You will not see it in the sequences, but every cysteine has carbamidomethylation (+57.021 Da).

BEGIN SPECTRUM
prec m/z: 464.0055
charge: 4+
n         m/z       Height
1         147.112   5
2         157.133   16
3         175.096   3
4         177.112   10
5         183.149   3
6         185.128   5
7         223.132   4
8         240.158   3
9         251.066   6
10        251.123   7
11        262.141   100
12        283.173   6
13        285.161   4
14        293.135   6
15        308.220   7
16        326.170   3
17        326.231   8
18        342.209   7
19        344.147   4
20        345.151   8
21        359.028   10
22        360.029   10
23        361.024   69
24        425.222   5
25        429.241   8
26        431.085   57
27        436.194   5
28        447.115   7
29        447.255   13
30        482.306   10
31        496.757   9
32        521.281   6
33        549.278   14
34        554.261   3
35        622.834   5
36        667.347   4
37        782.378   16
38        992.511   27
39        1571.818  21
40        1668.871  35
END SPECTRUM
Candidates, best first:
1. IAPSGHGLKPLDIEFMK (firm)
Mods: none | Elemental formula: C85H137N21O23S | Error: +0.6 ppm | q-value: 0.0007 | From protein: Septin-7 (SEPTIN7, Q16181) | Protein positions: 165-181 | Species: Homo sapiens | Precursor neutral mass: 1851.993 Da | Order taken from the database: I1-A2, S4-K9, P10-L11, F15-M16
Explained peaks:
147.112: y(1)
157.133: a(2)
185.128: b(2)
326.170: int PLD
425.222: y(3)
436.194: int PSGHG
496.757: y(8) 2+
549.278: int PSGHGL
554.261: y(4)
667.347: y(5)
782.378: y(6)
992.511: y(8)
1571.818: y(14)
1668.871: y(15)

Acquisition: The sample is from Homo sapiens. Sample conditions: material: kidney glomeruli (laser-microdissected, FFPE biopsy); clinical group: membranous nephropathy. The protein sample was treated with trypsin for digestion. For these measurements the instrument was Q Exactive.